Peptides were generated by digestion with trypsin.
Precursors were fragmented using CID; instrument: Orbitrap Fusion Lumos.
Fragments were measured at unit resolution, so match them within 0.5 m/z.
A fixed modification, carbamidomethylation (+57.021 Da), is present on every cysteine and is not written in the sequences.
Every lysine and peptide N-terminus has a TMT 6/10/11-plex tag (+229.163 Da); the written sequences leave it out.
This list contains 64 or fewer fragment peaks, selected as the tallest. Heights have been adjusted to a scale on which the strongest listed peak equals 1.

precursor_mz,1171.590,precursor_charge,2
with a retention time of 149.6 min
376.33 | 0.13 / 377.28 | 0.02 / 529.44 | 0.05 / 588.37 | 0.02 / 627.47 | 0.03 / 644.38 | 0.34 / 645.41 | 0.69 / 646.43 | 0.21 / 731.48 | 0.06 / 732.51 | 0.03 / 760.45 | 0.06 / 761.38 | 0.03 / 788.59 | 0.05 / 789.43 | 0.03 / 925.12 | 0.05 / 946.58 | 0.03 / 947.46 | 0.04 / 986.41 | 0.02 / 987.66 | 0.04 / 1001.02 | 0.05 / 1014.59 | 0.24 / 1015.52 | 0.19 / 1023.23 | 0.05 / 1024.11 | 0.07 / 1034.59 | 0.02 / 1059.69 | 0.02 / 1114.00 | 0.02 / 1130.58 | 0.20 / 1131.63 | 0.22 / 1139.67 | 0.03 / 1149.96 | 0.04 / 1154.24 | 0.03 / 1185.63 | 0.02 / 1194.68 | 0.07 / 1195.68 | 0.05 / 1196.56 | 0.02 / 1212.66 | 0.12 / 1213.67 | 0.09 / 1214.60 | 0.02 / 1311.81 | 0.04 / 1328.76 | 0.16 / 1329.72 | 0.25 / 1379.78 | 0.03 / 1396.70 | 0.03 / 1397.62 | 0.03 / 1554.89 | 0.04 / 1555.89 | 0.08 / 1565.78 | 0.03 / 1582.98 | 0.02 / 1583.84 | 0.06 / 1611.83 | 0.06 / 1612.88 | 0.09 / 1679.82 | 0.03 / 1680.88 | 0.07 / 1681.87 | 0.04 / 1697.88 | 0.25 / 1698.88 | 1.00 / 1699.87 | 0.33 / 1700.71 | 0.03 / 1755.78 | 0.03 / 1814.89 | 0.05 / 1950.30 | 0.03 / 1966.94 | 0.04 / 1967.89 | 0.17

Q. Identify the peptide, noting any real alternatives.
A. LWDSGPEPTPSWDGPDK
How sure: 99%

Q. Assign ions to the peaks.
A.
  376.33 y(1)
  377.28 y(1) isotope
  529.44 b(2)
  588.37 y(3)
  644.38 b(3)
  645.41 y(4)
  646.43 y(4) isotope
  731.48 b(4)
  732.51 b(4) isotope
  788.59 b(5)
  789.43 b(5) isotope
  946.58 y(6)
  1014.59 b(7)
  1130.58 y(8)
  1194.68 b(9)-H2O
  1195.68 b(9)-H2O isotope
  1212.66 b(9)
  1328.76 y(10)
  1396.70 b(11)
  1397.62 b(11) isotope
  1565.78 b(12)-NH3
  1611.83 y(13)
  1679.82 b(13)-H2O
  1680.88 y(14)-H2O
  1697.88 b(13)
  1698.88 y(14)
  1699.87 y(14) isotope
  1966.94 b(16)

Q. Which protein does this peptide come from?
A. E3 ubiquitin-protein ligase RNF31 (RNF31, Q96EP0), residues 624 to 640.

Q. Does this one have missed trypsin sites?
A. Missed cleavages: none.

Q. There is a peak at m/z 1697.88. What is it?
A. The annotation at m/z 1697.88 is b(13), which stands for the first 13 residues (LWDSGPEPTPSWD), charge 1+.